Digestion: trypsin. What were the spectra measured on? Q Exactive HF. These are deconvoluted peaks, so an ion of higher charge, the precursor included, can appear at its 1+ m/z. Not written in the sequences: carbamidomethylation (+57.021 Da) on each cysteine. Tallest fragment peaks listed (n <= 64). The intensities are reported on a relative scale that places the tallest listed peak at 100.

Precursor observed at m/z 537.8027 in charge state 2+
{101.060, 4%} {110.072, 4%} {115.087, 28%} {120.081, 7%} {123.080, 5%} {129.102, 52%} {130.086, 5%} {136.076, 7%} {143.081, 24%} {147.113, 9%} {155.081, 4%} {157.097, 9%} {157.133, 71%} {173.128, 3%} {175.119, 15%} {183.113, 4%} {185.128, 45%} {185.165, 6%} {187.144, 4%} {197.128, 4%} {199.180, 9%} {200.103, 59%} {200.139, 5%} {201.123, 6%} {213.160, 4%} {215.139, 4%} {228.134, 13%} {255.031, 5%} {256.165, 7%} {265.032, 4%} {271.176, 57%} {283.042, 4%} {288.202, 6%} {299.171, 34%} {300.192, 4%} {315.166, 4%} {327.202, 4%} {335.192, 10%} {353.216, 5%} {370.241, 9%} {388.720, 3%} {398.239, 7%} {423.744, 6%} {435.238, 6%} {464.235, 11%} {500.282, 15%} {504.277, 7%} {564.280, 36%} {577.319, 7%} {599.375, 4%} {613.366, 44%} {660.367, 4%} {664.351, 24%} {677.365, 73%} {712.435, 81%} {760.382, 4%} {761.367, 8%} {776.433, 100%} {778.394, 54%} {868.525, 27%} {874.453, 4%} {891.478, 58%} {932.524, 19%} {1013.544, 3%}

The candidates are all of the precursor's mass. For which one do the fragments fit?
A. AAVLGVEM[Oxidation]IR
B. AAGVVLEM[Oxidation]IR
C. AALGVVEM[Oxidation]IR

B; AAGVVLEM[Oxidation]IR. Count of matched b and y ions: 6 for A, 12 for B and 7 for C.

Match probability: 0.99
What each peak is:
- 776.433: y6
- 712.435: y6-64
- 677.365: y5
- 200.103: b3
- 271.176: y2-17
- 613.366: y5-64
- 564.280: y4
- 299.171: b4
- 115.087: a2
- 868.525: y8-64
- 143.081: b2
- 932.524: y8
- 175.119: y1
- 500.282: y4-64
- 228.134: internal-AGV
- 370.241: a5
- 256.165: internal-GVV
- 398.239: b5
- 435.238: y3
- 288.202: y2
- 327.202: internal-AGVV
- 388.720: y6(2+)